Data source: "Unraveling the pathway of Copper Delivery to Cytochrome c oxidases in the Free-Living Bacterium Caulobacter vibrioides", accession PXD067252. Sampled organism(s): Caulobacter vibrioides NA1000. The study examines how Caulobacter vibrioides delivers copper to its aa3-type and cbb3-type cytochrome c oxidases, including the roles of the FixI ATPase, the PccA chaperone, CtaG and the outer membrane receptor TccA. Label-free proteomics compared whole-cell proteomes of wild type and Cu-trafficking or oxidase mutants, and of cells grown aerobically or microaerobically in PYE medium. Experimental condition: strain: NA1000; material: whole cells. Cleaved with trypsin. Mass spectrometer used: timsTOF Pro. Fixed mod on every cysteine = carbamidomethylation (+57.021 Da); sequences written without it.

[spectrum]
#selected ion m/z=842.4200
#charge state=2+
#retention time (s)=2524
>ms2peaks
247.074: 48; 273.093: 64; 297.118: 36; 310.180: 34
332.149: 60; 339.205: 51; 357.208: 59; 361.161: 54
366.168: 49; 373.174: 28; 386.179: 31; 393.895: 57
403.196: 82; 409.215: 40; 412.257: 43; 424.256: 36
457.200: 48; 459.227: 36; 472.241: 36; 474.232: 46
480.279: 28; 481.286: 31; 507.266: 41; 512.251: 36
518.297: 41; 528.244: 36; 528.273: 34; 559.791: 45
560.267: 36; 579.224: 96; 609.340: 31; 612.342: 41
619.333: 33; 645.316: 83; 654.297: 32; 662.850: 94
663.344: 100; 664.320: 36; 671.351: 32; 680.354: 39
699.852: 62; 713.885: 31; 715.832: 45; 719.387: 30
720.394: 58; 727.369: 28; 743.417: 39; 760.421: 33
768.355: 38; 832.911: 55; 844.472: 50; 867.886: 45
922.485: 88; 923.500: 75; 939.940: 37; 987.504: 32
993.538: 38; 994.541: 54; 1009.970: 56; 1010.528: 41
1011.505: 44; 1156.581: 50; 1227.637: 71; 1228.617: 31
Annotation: b2 at 247.074 | y2 at 310.180 | int. PAYA at 403.196 | y4 at 480.279 | b5 at 528.244 | y12^2 at 662.850 | y6-NH3 at 663.344 | y6 at 680.354 | y13^2 at 719.387 | y8 at 922.485 | y9 at 993.538 | y10 at 1156.581 | y11 at 1227.637
Ranked matches: {"MDLPAYAIEAEGLYK": "99%"}
Modifications: none | Elemental formula: C77H118N16O24S | Monoisotopic mass: 1682.8226 Da | Mass error: +1.7 ppm | Share of listed intensity explained: 24% | Cleavages seen: 9 of 14 | Species: Caulobacter vibrioides | Residues the ladder does not order: M1-D2, I8-E9, A10-E11, G12-L13, Y14-K15